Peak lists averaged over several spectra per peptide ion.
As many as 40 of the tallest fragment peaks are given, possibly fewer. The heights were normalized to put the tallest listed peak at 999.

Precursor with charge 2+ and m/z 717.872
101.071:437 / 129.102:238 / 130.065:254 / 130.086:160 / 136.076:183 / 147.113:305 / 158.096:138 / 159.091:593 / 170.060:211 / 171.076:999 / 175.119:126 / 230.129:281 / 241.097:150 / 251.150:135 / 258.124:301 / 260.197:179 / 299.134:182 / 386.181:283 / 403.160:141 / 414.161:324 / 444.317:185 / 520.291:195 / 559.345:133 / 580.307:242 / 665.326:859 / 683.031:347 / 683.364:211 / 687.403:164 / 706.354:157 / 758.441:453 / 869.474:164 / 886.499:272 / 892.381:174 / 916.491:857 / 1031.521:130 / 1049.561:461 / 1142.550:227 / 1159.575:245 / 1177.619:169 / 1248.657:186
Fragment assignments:
147.11 → y1 +K
260.20 → y2 +I
444.32 → y4 +AL
559.35 → y5 +D
687.40 → y6 +Q
758.44 → y7 +A
886.50 → y8 +Q
1049.56 → y9 +Y
1177.62 → y10 +Q
1248.66 → y11 +A
258.12 → b2 +WA
386.18 → b3 +Q
129.10 → y1-18
130.09 → y1-17
869.47 → y8-17
580.31 → y10-18^2+
230.13 → a2
101.07 → Imm-Q
136.08 → Imm-Y
159.09 → Imm-W
Ranking:
* WAQYQAQDALIK | 0.99
Modifications: none
Formula: C66H99N17O19
Calculated mass: 1433.7303 Da
Share of listed intensity explained: 47%
Species: Escherichia coli
Stretches of unproven order: A9-L10

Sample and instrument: In terms of species, the sample is from Escherichia coli. Ions fragmented via HCD.